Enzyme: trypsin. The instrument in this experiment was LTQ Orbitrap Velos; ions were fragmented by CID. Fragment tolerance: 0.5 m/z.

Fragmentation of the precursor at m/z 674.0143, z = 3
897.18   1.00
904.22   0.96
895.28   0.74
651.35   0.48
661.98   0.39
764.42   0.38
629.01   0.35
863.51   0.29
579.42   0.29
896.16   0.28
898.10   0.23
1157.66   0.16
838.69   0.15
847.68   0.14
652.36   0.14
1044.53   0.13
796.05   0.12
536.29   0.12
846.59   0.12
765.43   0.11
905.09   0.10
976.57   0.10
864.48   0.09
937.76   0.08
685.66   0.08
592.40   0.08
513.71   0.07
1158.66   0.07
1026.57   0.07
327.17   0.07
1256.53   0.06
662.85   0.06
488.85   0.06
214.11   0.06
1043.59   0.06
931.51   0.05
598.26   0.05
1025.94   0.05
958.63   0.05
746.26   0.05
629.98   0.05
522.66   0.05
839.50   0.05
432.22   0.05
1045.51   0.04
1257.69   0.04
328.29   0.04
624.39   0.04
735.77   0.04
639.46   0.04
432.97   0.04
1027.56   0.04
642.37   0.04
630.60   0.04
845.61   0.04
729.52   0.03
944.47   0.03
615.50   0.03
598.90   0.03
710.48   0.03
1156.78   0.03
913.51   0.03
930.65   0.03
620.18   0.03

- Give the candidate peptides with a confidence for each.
  NVIDSISDSLIVLDC(+71.04)NTK
Match confidence: confident
Lower-ranked matches: none

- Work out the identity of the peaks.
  [(536.29, "y4"), (651.35, "y5"), (764.42, "y6"), (863.51, "y7"), (432.22, "y7 2+"), (976.57, "y8"), (488.85, "y8 2+"), (847.68, "y15 2+"), (904.22, "y16 2+"), (214.11, "b2"), (327.17, "b3"), (642.37, "b6"), (729.52, "b7"), (931.51, "b9"), (1044.53, "b10"), (1157.66, "b11"), (579.42, "b11 2+"), (629.01, "b12 2+"), (685.66, "b13 2+"), (937.76, "b17 2+"), (958.63, "y8-H2O"), (838.69, "y15-H2O 2+"), (624.39, "b6-H2O"), (913.51, "b9-H2O"), (1026.57, "b10-H2O"), (652.36, "y5 iso1"), (765.43, "y6 iso1"), (864.48, "y7 iso1"), (1045.51, "b10 iso1")]

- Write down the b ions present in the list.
  b2, b3, b6, b7, b9, b10, b11, b12, b13 and b17.

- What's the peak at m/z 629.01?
  What appears at m/z 629.01 is b12 2+, namely the first 12 residues (NVIDSISDSLIV), charge 2+.

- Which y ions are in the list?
  y4, y5, y6, y7, y8, y15 and y16.